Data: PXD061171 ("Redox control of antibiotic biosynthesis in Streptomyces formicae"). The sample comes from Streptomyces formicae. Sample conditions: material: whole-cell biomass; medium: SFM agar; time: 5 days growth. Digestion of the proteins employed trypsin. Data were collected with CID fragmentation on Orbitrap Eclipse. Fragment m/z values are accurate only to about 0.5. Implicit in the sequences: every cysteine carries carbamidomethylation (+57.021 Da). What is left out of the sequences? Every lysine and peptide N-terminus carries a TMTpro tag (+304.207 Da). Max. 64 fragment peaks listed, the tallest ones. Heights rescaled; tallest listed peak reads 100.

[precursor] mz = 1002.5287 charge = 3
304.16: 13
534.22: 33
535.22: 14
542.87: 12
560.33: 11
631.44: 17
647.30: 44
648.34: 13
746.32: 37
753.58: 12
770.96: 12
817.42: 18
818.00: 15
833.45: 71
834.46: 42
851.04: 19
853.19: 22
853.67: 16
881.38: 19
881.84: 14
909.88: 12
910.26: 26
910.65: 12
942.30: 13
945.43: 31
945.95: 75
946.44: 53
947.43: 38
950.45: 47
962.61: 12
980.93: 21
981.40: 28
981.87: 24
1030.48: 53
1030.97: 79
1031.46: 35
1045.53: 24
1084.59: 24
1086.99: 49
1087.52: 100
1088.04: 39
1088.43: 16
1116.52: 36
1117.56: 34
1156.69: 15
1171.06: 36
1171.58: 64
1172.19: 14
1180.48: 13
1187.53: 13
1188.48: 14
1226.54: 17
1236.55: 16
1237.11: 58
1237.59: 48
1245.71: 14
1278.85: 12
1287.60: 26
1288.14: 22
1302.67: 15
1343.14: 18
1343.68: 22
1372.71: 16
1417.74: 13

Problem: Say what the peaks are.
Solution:
* 304.16 = y2 +ER
* 534.22 = y4 +TE
* 647.30 = y5 +L
* 833.45 = y7 +SV
* 946.44 = y8 +I
* 1045.53 = y9 +V
* 1116.52 = y10 +A
* 1187.53 = y11 +A
* 1372.71 = y14 +AGG
* 1188.48 = y24(2+)
* 560.33 = b3 +AAI
* 631.44 = b4 +A
* 1084.59 = b9
* 542.87 = b9(2+)
* 817.42 = b14(2+)
* 853.19 = b15(2+) +A
* 909.88 = b17(2+) +GG
* 945.95 = b18(2+) +A
* 981.40 = b19(2+) +A
* 1030.97 = b20(2+) +V
* 1087.52 = b21(2+) +I
* 1237.11 = b24(2+) +SVL
* 1287.60 = b25(2+) +T
* 1171.06 = b23-H2O(2+)
* 746.32 = y6 or b5
* 881.38 = b16(2+) or y17-H2O(2+)
* 1226.54 = b11 or y12-H2O
* 535.22 = y4 M+1
* 648.34 = y5 M+1
* 834.46 = y7 M+1
* 947.43 = y8 M+1

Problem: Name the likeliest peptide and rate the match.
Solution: AAIADPAGLAADYEAGGAAVISVLTEER, probability 99%

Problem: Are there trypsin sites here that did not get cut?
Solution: None were missed.

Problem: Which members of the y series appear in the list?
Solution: y2, y4, y5, y7, y8, y9, y10, y11, y14 and y24.

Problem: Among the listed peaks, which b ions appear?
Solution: b3, b4, b9, b14, b15, b17, b18, b19, b20, b21, b24 and b25.

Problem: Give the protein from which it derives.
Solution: Indole-3-glycerol phosphate synthase (trpC, A0A291Q6C1), residues 66 to 93.